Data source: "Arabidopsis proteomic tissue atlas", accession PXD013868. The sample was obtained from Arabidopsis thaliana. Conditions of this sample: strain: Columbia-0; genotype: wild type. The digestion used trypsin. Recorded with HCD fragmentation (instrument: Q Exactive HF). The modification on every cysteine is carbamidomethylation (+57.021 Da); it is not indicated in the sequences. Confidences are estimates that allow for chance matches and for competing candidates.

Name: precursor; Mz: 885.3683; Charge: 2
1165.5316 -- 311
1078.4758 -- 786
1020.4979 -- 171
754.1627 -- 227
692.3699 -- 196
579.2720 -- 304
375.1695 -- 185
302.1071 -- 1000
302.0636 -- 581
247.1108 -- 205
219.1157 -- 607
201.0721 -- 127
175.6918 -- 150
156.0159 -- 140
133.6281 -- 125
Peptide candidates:
#1 M[Oxidation]VQDDSPCEISTSER [strong]
Modifications: oxidation on M1 | Chemical formula: C68H112N20O31S2 | Theoretical neutral mass: 1768.7244 Da | Explained intensity: 51%
Annotation:
- 1078.4758: y9
- 219.1157: a2
- 1165.5316: y10
- 579.2720: y5
- 247.1108: b2
- 692.3699: y6
- 375.1695: b3